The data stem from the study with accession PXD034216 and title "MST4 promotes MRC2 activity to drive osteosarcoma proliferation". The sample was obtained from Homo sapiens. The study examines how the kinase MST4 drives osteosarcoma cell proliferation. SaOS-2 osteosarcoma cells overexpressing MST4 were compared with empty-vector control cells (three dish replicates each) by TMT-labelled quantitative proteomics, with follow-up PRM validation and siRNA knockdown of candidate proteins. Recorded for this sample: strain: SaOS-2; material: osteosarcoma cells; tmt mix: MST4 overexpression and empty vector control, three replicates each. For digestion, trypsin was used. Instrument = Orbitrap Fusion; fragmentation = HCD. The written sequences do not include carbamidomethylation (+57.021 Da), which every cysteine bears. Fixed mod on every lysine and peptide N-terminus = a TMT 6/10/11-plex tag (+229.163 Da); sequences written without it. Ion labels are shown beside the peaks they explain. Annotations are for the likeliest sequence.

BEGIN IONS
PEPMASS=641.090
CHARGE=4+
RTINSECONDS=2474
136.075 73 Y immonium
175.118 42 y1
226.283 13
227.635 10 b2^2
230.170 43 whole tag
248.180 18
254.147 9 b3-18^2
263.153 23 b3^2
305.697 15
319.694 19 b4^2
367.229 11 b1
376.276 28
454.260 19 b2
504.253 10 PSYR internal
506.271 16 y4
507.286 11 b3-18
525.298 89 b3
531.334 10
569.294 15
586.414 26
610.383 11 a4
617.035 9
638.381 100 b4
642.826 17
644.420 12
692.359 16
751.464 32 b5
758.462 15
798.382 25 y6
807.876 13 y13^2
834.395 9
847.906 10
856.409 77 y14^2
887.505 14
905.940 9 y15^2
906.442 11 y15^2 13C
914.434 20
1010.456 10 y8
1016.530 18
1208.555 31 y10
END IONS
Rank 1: HSAIIVPSYRPTPDYETVMR - 99%
PTMs: only the fixed ones
Molecular formula: C112[13C]4H182N29[15N]O33S
Monoisotopic mass: 2560.3311 Da
Matched intensity: 72%
Protein match: Tyrosine-protein phosphatase non-receptor type 14 (PTPN14, Q15678)
Protein's organism: Homo sapiens
Order not shown by the fragments: S8-R10, P11-T12, P13-D14, Y15-E16, T17-M19